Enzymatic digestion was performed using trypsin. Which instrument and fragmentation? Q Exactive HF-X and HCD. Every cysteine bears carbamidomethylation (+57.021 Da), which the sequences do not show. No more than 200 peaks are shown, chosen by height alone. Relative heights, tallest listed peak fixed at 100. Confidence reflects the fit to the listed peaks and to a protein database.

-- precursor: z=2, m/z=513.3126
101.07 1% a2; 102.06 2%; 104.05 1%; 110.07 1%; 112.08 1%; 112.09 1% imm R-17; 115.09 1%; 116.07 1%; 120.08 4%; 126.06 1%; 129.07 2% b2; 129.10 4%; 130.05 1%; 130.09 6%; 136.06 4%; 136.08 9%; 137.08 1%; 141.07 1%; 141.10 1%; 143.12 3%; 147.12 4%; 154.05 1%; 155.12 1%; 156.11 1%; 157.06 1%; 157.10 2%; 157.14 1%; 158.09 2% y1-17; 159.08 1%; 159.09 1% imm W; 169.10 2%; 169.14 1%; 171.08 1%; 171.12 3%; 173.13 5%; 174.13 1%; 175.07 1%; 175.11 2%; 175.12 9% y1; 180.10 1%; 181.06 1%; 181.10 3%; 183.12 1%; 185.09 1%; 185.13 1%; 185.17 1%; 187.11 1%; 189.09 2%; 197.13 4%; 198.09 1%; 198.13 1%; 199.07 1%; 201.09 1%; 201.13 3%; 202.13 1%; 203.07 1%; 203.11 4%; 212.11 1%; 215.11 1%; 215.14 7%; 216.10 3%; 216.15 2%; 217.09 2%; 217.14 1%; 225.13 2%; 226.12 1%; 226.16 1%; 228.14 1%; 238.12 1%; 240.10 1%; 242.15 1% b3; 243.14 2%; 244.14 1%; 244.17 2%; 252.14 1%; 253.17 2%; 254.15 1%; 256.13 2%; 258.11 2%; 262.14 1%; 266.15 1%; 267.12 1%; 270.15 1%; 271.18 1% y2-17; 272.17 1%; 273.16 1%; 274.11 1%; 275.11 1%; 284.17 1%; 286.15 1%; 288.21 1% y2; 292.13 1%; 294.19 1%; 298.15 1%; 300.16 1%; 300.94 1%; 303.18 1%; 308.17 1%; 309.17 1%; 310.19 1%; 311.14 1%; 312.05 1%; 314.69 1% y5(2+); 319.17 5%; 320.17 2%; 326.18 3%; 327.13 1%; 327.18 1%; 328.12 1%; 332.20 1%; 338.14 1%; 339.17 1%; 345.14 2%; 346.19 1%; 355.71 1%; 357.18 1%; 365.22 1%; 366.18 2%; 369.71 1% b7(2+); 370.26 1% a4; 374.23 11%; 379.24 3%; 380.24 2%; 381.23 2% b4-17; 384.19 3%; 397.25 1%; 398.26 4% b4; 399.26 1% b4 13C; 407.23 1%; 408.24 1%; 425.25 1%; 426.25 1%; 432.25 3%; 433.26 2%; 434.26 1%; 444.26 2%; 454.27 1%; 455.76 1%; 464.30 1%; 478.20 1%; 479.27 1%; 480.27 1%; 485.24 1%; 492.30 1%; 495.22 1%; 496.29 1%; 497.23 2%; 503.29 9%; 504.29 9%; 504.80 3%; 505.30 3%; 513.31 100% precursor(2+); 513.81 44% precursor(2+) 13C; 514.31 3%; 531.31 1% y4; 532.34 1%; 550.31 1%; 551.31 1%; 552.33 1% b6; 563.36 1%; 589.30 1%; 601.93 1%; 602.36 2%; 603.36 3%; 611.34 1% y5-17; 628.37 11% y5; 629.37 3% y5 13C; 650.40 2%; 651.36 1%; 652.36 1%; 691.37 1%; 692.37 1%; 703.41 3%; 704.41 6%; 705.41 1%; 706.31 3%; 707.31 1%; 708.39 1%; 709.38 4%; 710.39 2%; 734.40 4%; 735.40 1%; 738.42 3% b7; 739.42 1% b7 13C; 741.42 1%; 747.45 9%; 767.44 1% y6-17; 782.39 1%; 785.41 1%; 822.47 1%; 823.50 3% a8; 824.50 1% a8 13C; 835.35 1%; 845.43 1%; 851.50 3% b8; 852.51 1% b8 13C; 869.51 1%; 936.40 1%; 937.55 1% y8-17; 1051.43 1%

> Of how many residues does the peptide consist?
9 residues.

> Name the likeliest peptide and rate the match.
AGLRPGWLR (highly likely, 95%)